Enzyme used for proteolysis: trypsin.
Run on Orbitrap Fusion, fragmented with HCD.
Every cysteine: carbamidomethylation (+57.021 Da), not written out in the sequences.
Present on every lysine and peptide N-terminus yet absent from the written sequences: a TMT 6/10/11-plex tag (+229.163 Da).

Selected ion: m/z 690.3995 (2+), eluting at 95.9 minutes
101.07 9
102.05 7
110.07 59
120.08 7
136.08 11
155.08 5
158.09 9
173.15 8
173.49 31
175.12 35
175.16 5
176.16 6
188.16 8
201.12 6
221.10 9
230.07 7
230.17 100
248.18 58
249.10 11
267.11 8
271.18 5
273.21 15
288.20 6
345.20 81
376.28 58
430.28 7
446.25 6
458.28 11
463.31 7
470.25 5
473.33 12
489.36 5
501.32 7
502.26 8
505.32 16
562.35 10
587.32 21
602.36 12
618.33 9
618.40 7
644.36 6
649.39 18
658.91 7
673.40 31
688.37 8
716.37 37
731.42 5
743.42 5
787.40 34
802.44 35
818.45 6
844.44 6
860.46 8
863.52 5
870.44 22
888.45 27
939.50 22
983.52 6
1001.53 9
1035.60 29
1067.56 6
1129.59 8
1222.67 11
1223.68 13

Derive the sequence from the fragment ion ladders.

The 2+ precursor at m/z 690.3995 corresponds to a neutral mass of 1378.784 Da.

From the C-terminus, the y series, with water plus one proton (19.018) as its origin:
y1 376.28: +357.26 = K(+229.16)
y2 562.35: +186.07 = W
y3 649.39: +87.04 = S
y5 863.52: +214.13 = a gap, perhaps L/I + T
y7 1035.60: +172.08 = a gap, perhaps A + T
Going from the last y ion to the whole peptide (MH+): 344.19 = perhaps D, after taking off the terminal +229.16

b ladder, starting at 1.007 for a proton, read from the N-terminus:
b1 345.20: +344.19 = perhaps D, after taking off the terminal +229.16
b2 446.25: +101.05 = T
b4 618.33: +172.08 = a gap, perhaps A + T
b5 731.42: +113.09 = L/I
b6 818.45: +87.03 = S
Last b ion to MH+ minus water: 543.33 = a gap, perhaps K(+229.16) + W

Between the cleavages of b 446.25 and y 863.52, by the precursor mass: 71.03 = A
Between the cleavages of b 618.33 and y 863.52, by the precursor mass: 101.05 = T

Combined: <344.19>TATLSWK. These steps give only the mass of each gap. Mass does not tell L from I, so L stands for either.

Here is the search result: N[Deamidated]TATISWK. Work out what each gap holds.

- [TMT6plex]-N[Deamidated]: calculated 344.190, observed 344.19
The whole peptide comes to 1378.786 Da, against 1378.784 measured.

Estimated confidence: confident, 99%
Fragment ions:
- 230.17: tag ion
- 345.20: b1
- 376.28: y1
- 1035.60: y7
- 649.39: y3
- 562.35: y2
- 618.33: b4
- 446.25: b2
- 818.45: b6
- 863.52: y5
- 731.42: b5